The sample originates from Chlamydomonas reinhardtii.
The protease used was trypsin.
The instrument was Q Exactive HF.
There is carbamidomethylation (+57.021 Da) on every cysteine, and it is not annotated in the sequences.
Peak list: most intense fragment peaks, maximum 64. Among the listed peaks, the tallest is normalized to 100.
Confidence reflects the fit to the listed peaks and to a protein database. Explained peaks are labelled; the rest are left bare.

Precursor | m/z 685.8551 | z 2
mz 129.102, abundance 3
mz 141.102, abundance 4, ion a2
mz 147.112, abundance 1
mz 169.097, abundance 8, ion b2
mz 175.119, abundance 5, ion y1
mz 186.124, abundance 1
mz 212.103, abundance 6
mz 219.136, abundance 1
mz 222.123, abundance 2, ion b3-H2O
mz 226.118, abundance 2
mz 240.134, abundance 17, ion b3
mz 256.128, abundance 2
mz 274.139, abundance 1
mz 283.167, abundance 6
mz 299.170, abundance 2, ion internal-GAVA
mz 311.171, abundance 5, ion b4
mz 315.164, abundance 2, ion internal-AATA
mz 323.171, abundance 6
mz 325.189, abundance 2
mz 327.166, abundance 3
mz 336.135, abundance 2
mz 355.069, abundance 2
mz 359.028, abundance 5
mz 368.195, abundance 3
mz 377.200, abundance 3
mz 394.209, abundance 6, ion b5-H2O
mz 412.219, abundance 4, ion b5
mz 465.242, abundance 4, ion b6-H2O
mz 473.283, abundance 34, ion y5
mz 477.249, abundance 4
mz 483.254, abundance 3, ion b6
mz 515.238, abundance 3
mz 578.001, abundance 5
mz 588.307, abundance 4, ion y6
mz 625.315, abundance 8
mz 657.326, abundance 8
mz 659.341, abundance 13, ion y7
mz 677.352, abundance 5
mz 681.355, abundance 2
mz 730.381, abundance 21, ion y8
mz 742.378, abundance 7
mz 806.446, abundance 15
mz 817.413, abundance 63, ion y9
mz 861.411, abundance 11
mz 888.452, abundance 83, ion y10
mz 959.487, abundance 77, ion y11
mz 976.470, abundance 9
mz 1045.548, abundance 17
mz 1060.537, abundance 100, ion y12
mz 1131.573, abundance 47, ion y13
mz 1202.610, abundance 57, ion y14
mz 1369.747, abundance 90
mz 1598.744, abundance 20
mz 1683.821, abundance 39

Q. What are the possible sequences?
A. APAATAASAADGAVAR 99%

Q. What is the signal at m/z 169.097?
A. The peak at m/z 169.097 is the ion b2, which here means the first 2 residues (AP), charge 1+.